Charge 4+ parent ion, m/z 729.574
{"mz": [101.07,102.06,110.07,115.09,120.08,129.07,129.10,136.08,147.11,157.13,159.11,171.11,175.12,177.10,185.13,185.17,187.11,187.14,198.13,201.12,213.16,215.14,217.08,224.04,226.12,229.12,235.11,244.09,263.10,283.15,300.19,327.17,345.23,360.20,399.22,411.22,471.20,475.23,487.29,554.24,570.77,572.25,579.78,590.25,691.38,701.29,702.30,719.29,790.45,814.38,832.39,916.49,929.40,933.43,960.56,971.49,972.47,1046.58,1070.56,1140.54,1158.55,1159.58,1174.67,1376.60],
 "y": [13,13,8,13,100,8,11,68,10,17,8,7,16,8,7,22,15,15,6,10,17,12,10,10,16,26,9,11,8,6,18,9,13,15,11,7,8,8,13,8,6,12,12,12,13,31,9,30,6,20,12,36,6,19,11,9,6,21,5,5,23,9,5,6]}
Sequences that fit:
- HGEFTELDQGFDFYAPQTLEDDQGR	99%
Modifications: none | Monoisotopic mass: 2914.2682 Da | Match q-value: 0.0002 | Protein's organism: Bacillus subtilis | Measured neutral mass: 2914.267 Da | Residues whose order the peaks leave open: H1-F4, Q9-D12, F13-A15, P16-Q17, Q23-G24
Fragment assignments: imm. Q 101.07, imm. E 102.06, imm. H 110.07, imm. F 120.08, imm. Y 136.08, y1 175.12, int TL-CO 187.14, int PQ-CO 198.13, int LD-CO 201.12, int TL 215.14, int PQ 226.12, int LD 229.12, int YA 235.11, int DQ 244.09, int FD 263.10, y3 360.20, b4 471.20, y4 475.23, b5-H2O 554.24, y10-H2O++ 570.77, b5 572.25, y10++ 579.78, y5 590.25, b6 701.29, y6 719.29, b7 814.38, y7 832.39, b8 929.40, y8 933.43, y10-H2O 1140.54, y10 1158.55, b12 1376.60

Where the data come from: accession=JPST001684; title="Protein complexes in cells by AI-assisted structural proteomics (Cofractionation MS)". This one is from Bacillus subtilis subsp. subtilis str. 168. The peptides come from proteins digested with trypsin. Acquired on Q Exactive.